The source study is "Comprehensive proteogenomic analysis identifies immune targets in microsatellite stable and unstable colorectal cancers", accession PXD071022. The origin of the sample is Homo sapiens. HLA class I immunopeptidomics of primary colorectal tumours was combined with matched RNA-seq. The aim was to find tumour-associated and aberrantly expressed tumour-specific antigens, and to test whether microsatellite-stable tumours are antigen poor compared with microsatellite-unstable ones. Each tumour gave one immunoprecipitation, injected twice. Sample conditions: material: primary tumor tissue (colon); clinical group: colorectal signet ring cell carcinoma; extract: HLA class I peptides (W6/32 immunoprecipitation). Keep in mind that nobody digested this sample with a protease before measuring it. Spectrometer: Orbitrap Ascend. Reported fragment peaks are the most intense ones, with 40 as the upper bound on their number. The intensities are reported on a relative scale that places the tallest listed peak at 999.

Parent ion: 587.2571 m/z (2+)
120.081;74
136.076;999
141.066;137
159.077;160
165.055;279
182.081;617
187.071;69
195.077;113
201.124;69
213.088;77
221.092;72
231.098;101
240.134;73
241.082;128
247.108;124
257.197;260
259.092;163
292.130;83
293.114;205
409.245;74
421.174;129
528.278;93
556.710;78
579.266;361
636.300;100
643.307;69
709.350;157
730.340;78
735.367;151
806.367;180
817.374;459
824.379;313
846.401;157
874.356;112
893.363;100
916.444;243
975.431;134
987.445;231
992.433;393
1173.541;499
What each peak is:
y_1 +Y 182.081
y_3 +KV 409.245
y_6 +GNE 709.350
y_7 +D 824.379
y_8 +Y 987.445
b_2 +GE 187.071
b_8 893.363
b_9 +V 992.433
y_7-H2O 806.367
a_2 159.077
EY internal 293.114
imm(Y) 136.076
Plausible peptides:
1) GEYDGNEKVY | 0.99
Mods: none; Calculated monoisotopic mass: 1172.4986 Da; Organism: Homo sapiens